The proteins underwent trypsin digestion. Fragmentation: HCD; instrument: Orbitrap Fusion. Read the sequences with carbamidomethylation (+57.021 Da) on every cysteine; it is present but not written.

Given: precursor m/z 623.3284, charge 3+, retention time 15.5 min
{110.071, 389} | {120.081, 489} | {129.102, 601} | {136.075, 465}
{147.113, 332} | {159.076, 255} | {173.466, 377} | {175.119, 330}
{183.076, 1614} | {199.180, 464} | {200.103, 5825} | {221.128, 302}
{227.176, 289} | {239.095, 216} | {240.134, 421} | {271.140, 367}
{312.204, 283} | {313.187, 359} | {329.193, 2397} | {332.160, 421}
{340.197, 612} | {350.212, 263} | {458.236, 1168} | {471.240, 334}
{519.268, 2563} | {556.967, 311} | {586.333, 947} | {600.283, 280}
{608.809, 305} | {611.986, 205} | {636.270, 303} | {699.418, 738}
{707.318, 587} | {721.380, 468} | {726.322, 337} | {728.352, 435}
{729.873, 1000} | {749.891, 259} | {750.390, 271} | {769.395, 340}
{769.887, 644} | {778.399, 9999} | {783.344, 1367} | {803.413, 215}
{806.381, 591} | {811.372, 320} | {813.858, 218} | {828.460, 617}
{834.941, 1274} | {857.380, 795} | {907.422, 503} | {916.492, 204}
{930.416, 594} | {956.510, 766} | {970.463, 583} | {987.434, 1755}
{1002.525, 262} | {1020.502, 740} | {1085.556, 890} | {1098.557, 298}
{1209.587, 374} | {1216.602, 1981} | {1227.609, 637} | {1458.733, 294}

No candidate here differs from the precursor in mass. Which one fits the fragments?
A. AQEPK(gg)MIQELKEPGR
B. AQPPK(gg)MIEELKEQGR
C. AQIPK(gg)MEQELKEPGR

The peptide is AQIPK(gg)MEQELKEPGR (C). b and y ion matches: 10 for A, 3 for B and 17 for C.

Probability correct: 0.99
Assignments: {"175.119": "y1", "183.076": "b2-NH3", "200.103": "b2", "312.204": "internal PK(gg)-CO", "313.187": "b3", "329.193": "y3", "340.197": "internal PK(gg)", "350.212": "y6^2", "458.236": "y4", "471.240": "internal PK(gg)M", "519.268": "y12^3", "556.967": "y13^3", "586.333": "y5", "600.283": "y10-NH3^2", "608.809": "y10^2", "699.418": "y6", "729.873": "y11^2", "769.395": "y12-H2O^2", "769.887": "y12-NH3^2", "778.399": "y12^2", "828.460": "y7", "834.941": "y13^2", "857.380": "internal PK(gg)MEQE", "956.510": "y8", "1085.556": "y9", "1216.602": "y10", "1458.733": "y11"}